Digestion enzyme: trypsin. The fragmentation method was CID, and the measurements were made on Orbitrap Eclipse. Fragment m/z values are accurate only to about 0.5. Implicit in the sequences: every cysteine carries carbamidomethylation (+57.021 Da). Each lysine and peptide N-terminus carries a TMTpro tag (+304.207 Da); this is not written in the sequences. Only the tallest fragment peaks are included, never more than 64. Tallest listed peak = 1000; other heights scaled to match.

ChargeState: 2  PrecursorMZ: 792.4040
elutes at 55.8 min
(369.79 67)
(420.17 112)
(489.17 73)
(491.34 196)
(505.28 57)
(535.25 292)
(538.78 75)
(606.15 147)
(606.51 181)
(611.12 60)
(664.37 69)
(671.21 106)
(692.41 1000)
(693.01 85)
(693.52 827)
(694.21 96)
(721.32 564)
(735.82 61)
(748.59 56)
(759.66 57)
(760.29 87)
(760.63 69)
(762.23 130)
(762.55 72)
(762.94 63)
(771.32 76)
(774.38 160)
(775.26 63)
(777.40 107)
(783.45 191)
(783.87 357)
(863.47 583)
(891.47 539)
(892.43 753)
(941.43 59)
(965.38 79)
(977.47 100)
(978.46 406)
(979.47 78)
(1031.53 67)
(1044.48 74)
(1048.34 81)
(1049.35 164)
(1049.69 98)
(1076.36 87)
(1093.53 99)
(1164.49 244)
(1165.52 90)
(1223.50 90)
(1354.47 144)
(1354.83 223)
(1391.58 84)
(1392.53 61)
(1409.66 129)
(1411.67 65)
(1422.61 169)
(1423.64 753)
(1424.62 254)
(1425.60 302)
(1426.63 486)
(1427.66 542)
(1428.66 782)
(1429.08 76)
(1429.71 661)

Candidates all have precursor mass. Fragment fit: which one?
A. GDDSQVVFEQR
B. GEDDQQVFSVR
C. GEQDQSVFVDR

Which one? B, GEDDQQVFSVR.

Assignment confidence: 99%
Explained peaks:
* 863.47 = y7
* 721.32 = b4
* 978.46 = y8
* 783.87 = precursor-H2O^2
* 491.34 = b2
* 606.51 = b3
* 1409.66 = b10
* 977.47 = b6
* 1093.53 = y9
* 1223.50 = b8
* 1076.36 = b7 or y9-NH3
* 1391.58 = b10-H2O
* 979.47 = y8 13C